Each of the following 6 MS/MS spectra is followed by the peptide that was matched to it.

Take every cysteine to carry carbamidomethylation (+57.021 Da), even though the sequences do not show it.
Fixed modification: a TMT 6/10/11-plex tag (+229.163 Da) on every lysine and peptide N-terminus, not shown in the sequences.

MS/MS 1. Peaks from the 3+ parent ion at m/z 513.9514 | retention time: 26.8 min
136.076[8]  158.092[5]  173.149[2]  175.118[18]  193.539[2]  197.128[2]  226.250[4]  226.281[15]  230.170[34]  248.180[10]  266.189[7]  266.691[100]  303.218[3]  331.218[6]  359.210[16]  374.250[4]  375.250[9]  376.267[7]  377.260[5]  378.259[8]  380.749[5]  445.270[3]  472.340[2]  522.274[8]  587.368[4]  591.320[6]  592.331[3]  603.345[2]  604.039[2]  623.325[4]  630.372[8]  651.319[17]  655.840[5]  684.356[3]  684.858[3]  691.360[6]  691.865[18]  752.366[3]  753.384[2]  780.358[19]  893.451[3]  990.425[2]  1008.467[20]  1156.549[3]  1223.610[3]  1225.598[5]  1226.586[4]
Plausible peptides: {"EYEEIDKR": 0.99}
Monoisotopic mass: 1538.8346 Da
Explained intensity: 66%
Measured neutral mass: 1538.832 Da
Stretches of unproven order: none
Fragment matches:
mz,ion
136.076,Y immonium
158.092,y1-NH3
175.118,y1
230.170,intact tag
266.691,y2++
331.218,a1
359.210,b1
380.749,y4++
445.270,y5++
522.274,b2
591.320,y7++
623.325,a3
630.372,y3-NH3
651.319,b3
752.366,a4
780.358,b4
893.451,b5
1008.467,b6

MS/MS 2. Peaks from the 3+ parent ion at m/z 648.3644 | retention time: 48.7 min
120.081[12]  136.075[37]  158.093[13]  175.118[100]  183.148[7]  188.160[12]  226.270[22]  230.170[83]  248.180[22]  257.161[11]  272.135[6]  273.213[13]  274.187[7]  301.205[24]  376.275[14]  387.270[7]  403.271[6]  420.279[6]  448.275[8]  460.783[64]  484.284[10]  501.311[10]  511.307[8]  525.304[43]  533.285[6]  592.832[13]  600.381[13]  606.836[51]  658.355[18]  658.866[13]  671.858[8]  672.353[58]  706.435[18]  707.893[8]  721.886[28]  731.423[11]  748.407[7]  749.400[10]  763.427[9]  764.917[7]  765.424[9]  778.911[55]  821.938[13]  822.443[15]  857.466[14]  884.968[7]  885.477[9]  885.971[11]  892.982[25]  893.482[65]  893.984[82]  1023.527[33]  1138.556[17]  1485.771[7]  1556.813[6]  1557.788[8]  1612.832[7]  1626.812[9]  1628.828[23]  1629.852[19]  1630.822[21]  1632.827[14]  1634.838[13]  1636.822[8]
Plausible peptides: {"AFKDEYMVNLVR": 0.99}
Monoisotopic mass: 1942.0752 Da
Explained intensity: 59%
Measured neutral mass: 1942.071 Da
Stretches of unproven order: none
Fragment matches:
mz,ion
120.081,F immonium
136.075,Y immonium
158.093,y1-NH3
175.118,y1
230.170,intact tag
257.161,y2-NH3
273.213,a1
274.187,y2
301.205,b1
387.270,y3
403.271,b3++
420.279,a2
448.275,b2
460.783,b4++
484.284,y4-NH3
501.311,y4
525.304,b5++
600.381,y5
606.836,b6++
672.353,b7++
721.886,b8++
731.423,y6
748.407,y10++
749.400,internal-FKDE
778.911,b9++
821.938,y11++
822.443,y11++ isotope
1023.527,y8
1138.556,y9
1556.813,b9

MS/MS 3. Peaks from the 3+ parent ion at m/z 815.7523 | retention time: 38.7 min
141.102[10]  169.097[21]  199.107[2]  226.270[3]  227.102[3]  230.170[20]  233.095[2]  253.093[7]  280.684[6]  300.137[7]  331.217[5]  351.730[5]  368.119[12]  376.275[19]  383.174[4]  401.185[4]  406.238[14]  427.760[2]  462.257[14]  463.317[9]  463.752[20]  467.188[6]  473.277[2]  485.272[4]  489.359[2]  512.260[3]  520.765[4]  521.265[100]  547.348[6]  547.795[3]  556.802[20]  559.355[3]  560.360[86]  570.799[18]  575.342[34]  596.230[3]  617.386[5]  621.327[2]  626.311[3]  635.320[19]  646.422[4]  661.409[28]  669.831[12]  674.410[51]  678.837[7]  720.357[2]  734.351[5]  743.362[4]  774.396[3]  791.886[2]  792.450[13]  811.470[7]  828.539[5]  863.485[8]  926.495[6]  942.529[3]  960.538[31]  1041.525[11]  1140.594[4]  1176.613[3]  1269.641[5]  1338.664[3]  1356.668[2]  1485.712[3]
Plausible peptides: {"TMIVHDDVESEPAMTPSK": 0.99}
Monoisotopic mass: 2444.2333 Da
Explained intensity: 88%
Measured neutral mass: 2444.235 Da
Stretches of unproven order: P16-S17
Fragment matches:
mz,ion
141.102,internal-PA-CO
169.097,internal-PA
199.107,internal-TP
227.102,internal-EP
230.170,intact tag
233.095,internal-MT
253.093,internal-HD
280.684,y3++
300.137,internal-PAM
331.217,b1
368.119,internal-HDD
376.275,y1
401.185,internal-PAMT
406.238,b5++
462.257,b2
463.752,b6++
467.188,internal-VHDD
512.260,b7-H2O++
521.265,b7++
547.348,a3
560.360,y3
570.799,b8++
575.342,b3
626.311,b9-H2O++
635.320,b9++
661.409,y4
669.831,b10-H2O++
674.410,b4
678.837,b10++
734.351,b11-H2O++
743.362,b11++
791.886,b12++
792.450,y5
811.470,b5
863.485,y6
926.495,b6
942.529,y7-H2O
960.538,y7
1041.525,b7
1140.594,b8
1176.613,y9
1269.641,b9
1338.664,b10-H2O
1356.668,b10
1485.712,b11

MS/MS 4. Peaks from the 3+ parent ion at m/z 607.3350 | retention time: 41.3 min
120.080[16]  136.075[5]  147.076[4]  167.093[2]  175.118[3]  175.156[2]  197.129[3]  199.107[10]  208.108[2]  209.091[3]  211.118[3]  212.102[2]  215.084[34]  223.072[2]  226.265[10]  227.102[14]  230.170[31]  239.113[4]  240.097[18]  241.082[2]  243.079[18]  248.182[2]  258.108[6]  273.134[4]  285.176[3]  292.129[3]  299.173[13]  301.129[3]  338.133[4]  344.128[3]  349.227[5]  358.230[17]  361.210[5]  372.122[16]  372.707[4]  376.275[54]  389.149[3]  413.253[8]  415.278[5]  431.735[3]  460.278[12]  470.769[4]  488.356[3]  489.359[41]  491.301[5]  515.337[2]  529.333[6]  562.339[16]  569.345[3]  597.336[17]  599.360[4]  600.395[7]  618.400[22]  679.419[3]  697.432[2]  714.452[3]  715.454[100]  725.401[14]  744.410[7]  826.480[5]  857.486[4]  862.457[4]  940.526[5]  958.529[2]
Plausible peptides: {"MVHFLTHYADK": 0.99}
Monoisotopic mass: 1818.9857 Da
Explained intensity: 35%
Measured neutral mass: 1818.983 Da
Stretches of unproven order: none
Fragment matches:
mz,ion
120.080,F immonium
136.075,Y immonium
230.170,intact tag
299.173,b3++
361.210,b1
372.707,b4++
376.275,y1
431.735,y5++
460.278,b2
470.769,b6-H2O++
491.301,y2
562.339,y3
569.345,a3
597.336,b3
725.401,y4
744.410,b4
857.486,b5
862.457,y5
940.526,b6-H2O
958.529,b6

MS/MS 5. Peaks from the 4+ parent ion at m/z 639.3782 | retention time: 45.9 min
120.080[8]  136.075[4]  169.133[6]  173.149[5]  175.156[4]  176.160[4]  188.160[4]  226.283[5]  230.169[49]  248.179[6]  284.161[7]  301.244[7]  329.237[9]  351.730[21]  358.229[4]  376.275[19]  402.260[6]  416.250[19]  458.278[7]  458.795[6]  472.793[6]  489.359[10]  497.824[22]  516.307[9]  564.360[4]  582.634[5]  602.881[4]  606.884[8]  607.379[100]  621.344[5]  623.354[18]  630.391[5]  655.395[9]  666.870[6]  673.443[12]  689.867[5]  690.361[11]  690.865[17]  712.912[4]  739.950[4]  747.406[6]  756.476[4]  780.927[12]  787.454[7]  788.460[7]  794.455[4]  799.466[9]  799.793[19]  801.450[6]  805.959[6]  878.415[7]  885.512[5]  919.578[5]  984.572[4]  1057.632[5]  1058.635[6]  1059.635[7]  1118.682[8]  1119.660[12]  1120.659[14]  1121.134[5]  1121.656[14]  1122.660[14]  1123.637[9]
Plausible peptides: {"KDEISVDSLDFNKK": 0.99}
Monoisotopic mass: 2553.4825 Da
Explained intensity: 32%
Measured neutral mass: 2553.484 Da
Stretches of unproven order: K1-D2, L9-D10, F11-K13
Fragment matches:
mz,ion
120.080,F immonium
230.169,intact tag
351.730,b2++
376.275,y1
416.250,b3++
472.793,b4++
497.824,y4++
516.307,b5++
623.354,b7++
655.395,y7++
666.870,b8++
712.912,y8++
780.927,b10++
805.959,y10++

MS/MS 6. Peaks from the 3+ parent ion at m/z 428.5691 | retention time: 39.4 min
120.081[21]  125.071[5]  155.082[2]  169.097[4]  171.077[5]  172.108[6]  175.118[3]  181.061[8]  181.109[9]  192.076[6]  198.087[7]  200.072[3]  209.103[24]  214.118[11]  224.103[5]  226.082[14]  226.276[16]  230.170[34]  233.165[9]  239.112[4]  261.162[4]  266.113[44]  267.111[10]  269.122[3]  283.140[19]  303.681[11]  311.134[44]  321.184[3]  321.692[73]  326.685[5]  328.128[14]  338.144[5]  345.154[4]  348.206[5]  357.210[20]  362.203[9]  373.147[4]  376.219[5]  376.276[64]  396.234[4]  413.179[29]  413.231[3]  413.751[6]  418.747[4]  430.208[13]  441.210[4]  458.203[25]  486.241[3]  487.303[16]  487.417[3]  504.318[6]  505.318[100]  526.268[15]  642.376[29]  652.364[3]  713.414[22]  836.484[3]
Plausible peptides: {"SDTVM(ox)EK": 0.90}
Monoisotopic mass: 1282.6844 Da
Explained intensity: 23%
Measured neutral mass: 1282.685 Da
Stretches of unproven order: S1-T3
Fragment matches:
mz,ion
326.685,y3++
376.219,y4++
376.276,y1
487.303,y2-H2O
505.318,y2
652.364,y3

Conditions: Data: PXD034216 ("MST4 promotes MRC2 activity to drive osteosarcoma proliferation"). Species of origin: Homo sapiens. Cleaved with trypsin. Mass spectrometer Orbitrap Fusion, fragmentation HCD.